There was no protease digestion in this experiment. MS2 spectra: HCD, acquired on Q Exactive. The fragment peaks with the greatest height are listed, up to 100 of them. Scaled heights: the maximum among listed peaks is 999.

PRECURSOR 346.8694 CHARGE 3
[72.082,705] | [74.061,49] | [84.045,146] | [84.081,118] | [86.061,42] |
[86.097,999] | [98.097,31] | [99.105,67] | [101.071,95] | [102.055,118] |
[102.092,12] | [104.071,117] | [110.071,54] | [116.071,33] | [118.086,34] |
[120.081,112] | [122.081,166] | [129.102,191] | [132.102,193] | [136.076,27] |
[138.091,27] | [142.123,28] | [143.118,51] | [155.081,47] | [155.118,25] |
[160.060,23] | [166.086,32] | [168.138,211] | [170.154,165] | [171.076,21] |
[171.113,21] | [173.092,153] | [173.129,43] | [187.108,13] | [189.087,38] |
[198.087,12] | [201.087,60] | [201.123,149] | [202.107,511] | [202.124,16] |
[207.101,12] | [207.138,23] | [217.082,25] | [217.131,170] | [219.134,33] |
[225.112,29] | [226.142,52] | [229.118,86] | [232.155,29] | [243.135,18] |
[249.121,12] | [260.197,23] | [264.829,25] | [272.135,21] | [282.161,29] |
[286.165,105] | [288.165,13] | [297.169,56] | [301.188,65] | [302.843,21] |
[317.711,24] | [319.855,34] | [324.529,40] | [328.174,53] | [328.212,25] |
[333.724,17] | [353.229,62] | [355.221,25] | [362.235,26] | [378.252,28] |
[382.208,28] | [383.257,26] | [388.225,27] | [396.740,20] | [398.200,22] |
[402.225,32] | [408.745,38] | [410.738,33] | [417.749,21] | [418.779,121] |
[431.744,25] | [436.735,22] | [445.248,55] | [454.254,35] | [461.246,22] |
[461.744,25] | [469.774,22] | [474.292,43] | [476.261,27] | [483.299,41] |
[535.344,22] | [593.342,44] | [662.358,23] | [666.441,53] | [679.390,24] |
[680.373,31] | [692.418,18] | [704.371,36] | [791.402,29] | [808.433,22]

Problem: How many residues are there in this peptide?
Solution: Number of residues: 9.

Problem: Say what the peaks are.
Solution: 86.097 is imm(L/I) | 72.082 is imm(V) | 132.102 is y1 | 201.123 is a2 | 84.045 is imm(E-H2O) | 102.055 is imm(E) | 84.081 is imm(K-NH3) | 101.071 is imm(Q) | 229.118 is b2 | 445.248 is b8-H2O²⁺ | 110.071 is imm(H) | 593.342 is b5 | 454.254 is b8²⁺ | 410.738 is b7²⁺ | 219.134 is y2 | 402.225 is b7-NH3²⁺ | 476.261 is b4-H2O | 396.740 is y7-H2O²⁺ | 202.124 is a2 13C | 288.165 is b5-H2O²⁺

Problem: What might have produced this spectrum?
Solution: VEKHVVQSI (prob. 0.99)

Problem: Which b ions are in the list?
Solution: b2, b5, b7 and b8.

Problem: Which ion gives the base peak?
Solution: The ion observed at m/z 86.097 is imm(L/I). It represents the immonium ion of leucine or isoleucine.